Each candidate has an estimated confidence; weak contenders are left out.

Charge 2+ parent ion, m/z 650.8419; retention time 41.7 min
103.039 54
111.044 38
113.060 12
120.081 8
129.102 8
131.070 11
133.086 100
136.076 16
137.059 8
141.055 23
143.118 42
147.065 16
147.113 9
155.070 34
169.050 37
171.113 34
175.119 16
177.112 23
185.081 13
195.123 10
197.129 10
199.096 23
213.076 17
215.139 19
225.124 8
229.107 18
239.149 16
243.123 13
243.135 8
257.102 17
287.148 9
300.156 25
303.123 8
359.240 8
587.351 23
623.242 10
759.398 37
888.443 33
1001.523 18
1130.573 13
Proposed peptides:
  AVELEGDVEALR [very high, 99%]
Mods: none
Molecular formula: C55H93N15O21
Calculated monoisotopic mass: 1299.6670 Da
Explained intensity: 29%
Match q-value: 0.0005
Organism: Homo sapiens
Order not fixed by the main ion series: A1-V2, G6-D7, V8-E9, A10-L11
Matched peaks: 143.118: a2 | 171.113: b2 | 175.119: y1 | 300.156: b3 | 359.240: y3 | 587.351: y5 | 759.398: y7 | 888.443: y8 | 1001.523: y9 | 1130.573: y10

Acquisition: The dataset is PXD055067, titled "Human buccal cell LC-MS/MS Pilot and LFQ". Species sampled: Homo sapiens. The sample: material: buccal epithelial cells; clinical group: schizophrenia. The sample was digested using trypsin. Instrument and fragmentation method: Q Exactive HF-X, HCD.